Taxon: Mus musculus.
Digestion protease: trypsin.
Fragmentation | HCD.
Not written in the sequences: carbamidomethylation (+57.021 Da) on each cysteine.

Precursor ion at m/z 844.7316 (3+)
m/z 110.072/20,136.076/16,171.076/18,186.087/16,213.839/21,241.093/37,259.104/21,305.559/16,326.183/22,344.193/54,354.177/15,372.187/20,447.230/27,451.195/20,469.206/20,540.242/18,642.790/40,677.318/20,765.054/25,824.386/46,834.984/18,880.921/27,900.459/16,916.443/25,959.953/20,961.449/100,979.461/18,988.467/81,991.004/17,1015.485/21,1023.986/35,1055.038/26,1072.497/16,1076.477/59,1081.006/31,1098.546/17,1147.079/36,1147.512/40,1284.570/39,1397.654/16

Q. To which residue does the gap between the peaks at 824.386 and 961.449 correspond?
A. The gap comes to 137.063. The residue that fits is histidine (H), residue mass 137.059.

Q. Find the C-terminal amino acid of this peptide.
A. Arginine [R].

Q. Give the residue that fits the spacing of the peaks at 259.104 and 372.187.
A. That is a gap of 113.083, so it matches leucine or isoleucine (L/I) (residue mass 113.084).

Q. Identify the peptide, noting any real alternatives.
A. {"GGSGLNAGSALSYIHAN(deam)HFTEAGGSR": "99%"}

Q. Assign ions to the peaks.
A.
| m/z | ion |
|---|---|
| 447.230 | y5 |
| 677.318 | y7 +TE |
| 824.386 | y8 +F |
| 961.449 | y9 +H |
| 1076.477 | y10 +N(deam) |
| 1147.512 | y11 +A |
| 1284.570 | y12 +H |
| 642.790 | y12++ |
| 1397.654 | y13 +I |
| 880.921 | y16++ +LSY |
| 916.443 | y17++ +A |
| 959.953 | y18++ +S |
| 988.467 | y19++ +G |
| 1023.986 | y20++ +A |
| 1081.006 | y21++ +N |
| 259.104 | b4 |
| 372.187 | b5 +L |
| 979.461 | y19-H2O++ |
| 1072.497 | y21-NH3++ |
| 241.093 | b4-H2O |
| 354.177 | b5-H2O |
| 469.206 | b6-NH3 |
| 540.242 | b7-NH3 |
| 344.193 | a5 |
| 186.087 | int. NA |
| 110.072 | imm(H) |
| 136.076 | imm(Y) |

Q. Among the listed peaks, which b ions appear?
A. b4 and b5.

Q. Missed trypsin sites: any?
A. Missed cleavages: none.

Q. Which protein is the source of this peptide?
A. Collagen alpha-3(VI) chain (Col6a3, E9PWQ3), residues 712 to 737.

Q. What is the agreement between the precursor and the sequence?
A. Computed m/z 844.7336, giving -2.4 ppm error.